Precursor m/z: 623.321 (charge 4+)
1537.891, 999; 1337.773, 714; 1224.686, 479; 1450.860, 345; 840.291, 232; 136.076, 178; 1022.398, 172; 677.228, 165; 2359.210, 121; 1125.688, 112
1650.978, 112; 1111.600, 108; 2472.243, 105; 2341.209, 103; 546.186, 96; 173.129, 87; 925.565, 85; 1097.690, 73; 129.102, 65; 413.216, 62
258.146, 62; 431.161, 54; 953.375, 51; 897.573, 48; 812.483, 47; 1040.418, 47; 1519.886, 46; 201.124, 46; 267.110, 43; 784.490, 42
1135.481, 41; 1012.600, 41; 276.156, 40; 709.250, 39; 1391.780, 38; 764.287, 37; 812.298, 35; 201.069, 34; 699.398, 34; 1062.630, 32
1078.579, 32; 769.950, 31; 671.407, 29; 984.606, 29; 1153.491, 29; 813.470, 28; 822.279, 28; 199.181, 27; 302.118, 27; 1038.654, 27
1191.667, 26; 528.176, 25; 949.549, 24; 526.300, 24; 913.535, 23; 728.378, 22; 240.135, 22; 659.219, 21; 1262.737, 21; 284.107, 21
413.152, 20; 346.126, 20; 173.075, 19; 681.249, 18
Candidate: MPCTEDYLSLILNRLCVLHEK 0.99
Mods: none
Molecular formula: C109H180N28O32S3
Matched intensity: 81%
Cleavages seen: 12 of 20
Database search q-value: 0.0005
From protein: Albumin (ALB, P02769)
Position in protein: 469-489
Precursor neutral mass: 2489.255 Da
Order not shown by the fragments: P2-D6, N13-L15, C16-V17, E20-K21
Ions assigned: 129.102 (y1-18); 136.076 (Imm-Y); 173.075 (int. PC-28); 173.129 (int. LS-28); 201.069 (int. PC); 201.124 (int. LS); 258.146 (y2-18); 267.110 (int. HE); 276.156 (y2); 284.107 (int. PCT-18); 302.118 (int. PCT); 346.126 (int. TED); 413.216 (y3); 431.161 (int. PCTE); 526.300 (y4); 546.186 (int. PCTED); 659.219 (b6-18); 677.228 (b6); 709.250 (int. PCTEDY); 728.378 (y6); 812.298 (a7); 822.279 (b7-18); 840.291 (b7); 953.375 (b8); 1022.398 (b9-18); 1111.600 (y9); 1135.481 (b10-18); 1153.491 (b10); 1224.686 (y10); 1337.773 (y11); 1450.860 (y12); 1519.886 (y13-18); 1537.891 (y13); 1650.978 (y14); 2341.209 (y20-18); 2359.210 (y20)

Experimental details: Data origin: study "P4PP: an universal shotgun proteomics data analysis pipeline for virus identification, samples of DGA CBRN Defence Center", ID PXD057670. Experimental condition: strain: Vero; material: cell culture supernatant; extract: SP3 bead-based trypsin digest. The peptides come from proteins digested with trypsin. Measurements were performed with Q Exactive as the instrument.